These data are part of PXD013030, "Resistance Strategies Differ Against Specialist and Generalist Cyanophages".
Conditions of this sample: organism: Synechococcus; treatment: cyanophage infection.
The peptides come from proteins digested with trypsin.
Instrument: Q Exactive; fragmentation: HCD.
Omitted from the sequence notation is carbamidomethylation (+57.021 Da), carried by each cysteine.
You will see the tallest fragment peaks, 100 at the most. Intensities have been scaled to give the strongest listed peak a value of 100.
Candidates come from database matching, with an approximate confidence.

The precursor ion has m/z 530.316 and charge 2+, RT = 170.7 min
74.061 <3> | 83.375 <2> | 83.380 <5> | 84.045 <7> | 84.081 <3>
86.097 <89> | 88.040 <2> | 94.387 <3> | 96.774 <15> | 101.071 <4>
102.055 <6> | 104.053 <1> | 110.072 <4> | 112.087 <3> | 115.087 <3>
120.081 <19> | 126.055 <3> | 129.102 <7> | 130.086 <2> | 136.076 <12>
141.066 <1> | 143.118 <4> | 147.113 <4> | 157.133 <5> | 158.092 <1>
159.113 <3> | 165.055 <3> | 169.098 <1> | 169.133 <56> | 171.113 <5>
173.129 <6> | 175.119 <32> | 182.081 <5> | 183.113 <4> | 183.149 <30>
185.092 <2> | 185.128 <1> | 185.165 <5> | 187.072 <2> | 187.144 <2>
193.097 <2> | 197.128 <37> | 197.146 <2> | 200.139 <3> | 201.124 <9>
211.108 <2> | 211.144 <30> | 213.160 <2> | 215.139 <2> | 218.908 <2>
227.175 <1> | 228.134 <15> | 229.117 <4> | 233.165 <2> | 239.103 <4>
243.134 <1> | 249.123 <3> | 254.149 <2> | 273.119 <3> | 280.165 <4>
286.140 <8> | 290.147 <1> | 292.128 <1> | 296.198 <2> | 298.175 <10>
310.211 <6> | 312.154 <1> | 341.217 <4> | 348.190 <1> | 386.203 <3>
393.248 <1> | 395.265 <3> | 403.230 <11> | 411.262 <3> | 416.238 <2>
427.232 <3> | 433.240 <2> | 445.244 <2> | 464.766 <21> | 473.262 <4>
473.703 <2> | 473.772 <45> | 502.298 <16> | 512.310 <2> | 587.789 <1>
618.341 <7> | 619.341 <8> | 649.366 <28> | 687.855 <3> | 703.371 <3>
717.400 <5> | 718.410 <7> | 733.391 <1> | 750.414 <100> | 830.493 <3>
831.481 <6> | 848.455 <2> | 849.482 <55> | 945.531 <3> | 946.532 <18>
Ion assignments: 175.119 = y1 | 290.147 = y2 | 403.230 = y3 | 502.298 = y4 | 649.366 = y5 | 750.414 = y6 | 849.482 = y7 | 946.532 = y8 | 473.772 = y8(2+) | 211.144 = b2 | 310.211 = b3 | 411.262 = b4 | 158.092 = y1-NH3 | 273.119 = y2-NH3 | 386.203 = y3-NH3 | 733.391 = y6-NH3 | 416.238 = y7-H2O(2+) | 464.766 = y8-H2O(2+) | 393.248 = b4-H2O | 183.149 = a2 | 169.133 = int PV-CO | 173.129 = int VT-CO | 183.113 = int VT-H2O | 185.165 = int VL-CO | 197.128 = int PV | 201.124 = int VT | 213.160 = int VL | 229.117 = int LD | 249.123 = int TF | 280.165 = int PVT-H2O | 298.175 = int PVT | 348.190 = int VTF | 445.244 = int PVTF | 74.061 = imm T | 86.097 = imm L/I | 88.040 = imm D | 112.087 = imm R-NH3 | 120.081 = imm F
Leading candidate: LPVTFVLDR
ID confidence: 99%
Alternative assignments: none
Mods: none
Calculated mass: 1058.6124 Da
Matched intensity: 75%
Backbone bonds with an ion: 8 of 8
Measured neutral mass: 1058.617 Da